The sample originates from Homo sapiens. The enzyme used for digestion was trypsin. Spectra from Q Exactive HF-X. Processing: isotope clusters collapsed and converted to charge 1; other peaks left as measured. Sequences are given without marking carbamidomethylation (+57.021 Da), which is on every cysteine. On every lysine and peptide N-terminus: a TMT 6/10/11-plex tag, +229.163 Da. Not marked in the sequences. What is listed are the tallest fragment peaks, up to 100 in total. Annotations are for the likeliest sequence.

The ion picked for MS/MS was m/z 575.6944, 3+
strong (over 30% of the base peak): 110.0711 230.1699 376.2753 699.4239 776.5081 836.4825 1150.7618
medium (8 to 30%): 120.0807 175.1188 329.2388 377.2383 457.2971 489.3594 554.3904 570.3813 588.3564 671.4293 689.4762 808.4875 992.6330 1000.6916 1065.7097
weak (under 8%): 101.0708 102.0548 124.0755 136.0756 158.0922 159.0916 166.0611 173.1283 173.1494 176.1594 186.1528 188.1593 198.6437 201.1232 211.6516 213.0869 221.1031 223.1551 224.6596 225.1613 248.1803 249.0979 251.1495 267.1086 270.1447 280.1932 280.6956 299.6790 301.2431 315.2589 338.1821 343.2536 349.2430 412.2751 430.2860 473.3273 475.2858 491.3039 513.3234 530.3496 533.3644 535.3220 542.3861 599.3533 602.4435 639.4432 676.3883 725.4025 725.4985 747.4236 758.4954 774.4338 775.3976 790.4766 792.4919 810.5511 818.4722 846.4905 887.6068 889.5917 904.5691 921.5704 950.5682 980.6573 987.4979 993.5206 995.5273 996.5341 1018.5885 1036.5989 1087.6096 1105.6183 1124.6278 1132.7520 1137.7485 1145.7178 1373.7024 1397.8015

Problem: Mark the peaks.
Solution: 376.2753 [y1+], 489.3594 [y2+], 602.4435 [y3+], 689.4762 [y4+], 776.5081 [y5+], 889.5917 [y6+], 329.2388 [b1+], 457.2971 [b2+], 570.3813 [b3+], 699.4239 [b4+], 836.4825 [b5+], 475.2858 [b6++], 1036.5989 [b7+], 758.4954 [y5-H2O+], 818.4722 [b5-H2O+], 1018.5885 [b7-H2O+], 1105.6183 [b8-H2O+], 301.2431 [a1+], 542.3861 [a3+], 671.4293 [a4+], 808.4875 [a5+], 173.1283 [int(IS-CO)], 201.1232 [int(IS)], 223.1551 [int(HI-CO)], 249.0979 [int(EH-H2O)], 251.1495 [int(HI)], 267.1086 [int(EH)], 338.1821 [int(HIS)], 101.0708 [imm(Q)], 102.0548 [imm(E)], 110.0711 [imm(H)], 230.1699 [tag ion]

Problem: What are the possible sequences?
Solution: VQIEHISSLIK [99%]

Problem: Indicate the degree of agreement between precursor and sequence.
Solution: A theoretical m/z of 575.6940 puts the error at +0.7 ppm.